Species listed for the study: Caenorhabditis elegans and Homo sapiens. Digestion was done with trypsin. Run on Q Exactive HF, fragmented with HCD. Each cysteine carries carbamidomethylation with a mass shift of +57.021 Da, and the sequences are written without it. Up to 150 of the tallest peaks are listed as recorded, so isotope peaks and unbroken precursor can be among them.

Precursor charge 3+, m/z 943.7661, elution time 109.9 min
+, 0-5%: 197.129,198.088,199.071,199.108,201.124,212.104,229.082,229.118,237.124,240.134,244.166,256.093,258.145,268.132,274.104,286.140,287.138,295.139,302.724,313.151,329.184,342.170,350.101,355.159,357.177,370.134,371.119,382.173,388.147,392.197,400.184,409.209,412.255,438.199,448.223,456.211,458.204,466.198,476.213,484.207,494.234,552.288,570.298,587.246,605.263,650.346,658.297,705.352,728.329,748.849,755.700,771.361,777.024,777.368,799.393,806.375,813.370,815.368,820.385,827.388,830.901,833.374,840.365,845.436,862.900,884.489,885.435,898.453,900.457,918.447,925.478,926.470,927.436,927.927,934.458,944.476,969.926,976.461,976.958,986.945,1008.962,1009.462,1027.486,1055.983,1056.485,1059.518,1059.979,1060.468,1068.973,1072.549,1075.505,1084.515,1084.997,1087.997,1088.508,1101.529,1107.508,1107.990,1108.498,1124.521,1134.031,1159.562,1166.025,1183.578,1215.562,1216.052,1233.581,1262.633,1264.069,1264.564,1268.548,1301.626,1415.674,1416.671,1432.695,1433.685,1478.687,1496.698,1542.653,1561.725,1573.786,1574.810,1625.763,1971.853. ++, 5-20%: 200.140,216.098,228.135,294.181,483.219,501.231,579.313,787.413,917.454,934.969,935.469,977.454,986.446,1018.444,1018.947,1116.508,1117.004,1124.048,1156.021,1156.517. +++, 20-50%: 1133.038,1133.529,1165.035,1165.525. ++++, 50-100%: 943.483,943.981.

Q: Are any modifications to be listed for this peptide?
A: Yes, report oxidation on M15.

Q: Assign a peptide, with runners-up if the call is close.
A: GDLNTPGGTYEVESM[Oxidation]GFRDHAGLDFK (99%)

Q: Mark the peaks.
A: GGT-H2O internal (198.088) | PGG internal (212.104) | GGT internal (216.098) | a3 (258.145) | b3-H2O (268.132) | b3 (286.140) | y2 (294.181) | NTP-H2O internal (295.139) | NTP internal (313.151) | LNT internal (329.184) | AGLD internal (357.177) | b4-H2O (382.173) | b4 (400.184) | y3 (409.209) | PGGTY internal (476.213) | b5-H2O (483.219) | b5-NH3 (484.207) | b5 (501.231) | y5 (579.313) | y6 (650.346) | y13(2+) (748.849) | y7 (787.413) | b9 (813.370) | y15(2+) (862.900) | y16(2+) (927.436) | y17-CH4SO(2+) (976.958) | y17(2+) (1008.962) | y17(2+)+i (1009.462) | y20-CH4SO(2+) (1084.515) | y19(2+) (1087.997) | y19(2+)+i (1088.508) | y20-H2O(2+) (1107.508) | y20-NH3(2+) (1107.990) | y20-NH3(2+)+i (1108.498) | y20(2+) (1116.508) | y20(2+)+i (1117.004) | y21-CH4SO(2+) (1133.038) | y21-H2O(2+) (1156.021) | y21-H2O(2+)+i (1156.517) | y21(2+) (1165.035) | y22(2+) (1215.562) | y11 (1262.633) | y23-NH3(2+) (1264.069) | y23-NH3(2+)+i (1264.564) | b24(2+) (1268.548) | y13-CH4SO (1432.695) | y13-H2O (1478.687) | y13 (1496.698)

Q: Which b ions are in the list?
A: b3, b4, b5, b9 and b24.

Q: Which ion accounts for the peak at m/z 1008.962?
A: At m/z 1008.962: y17(2+), corresponding to the last 17 residues (YEVESMGFRDHAGLDFK), charge 2+.

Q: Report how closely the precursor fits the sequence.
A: Compared with the calculated m/z (943.7643), the error amounts to +1.9 ppm.

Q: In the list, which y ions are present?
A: y2, y3, y5, y6, y7, y11, y13, y15, y16, y17, y19, y20, y21 and y22.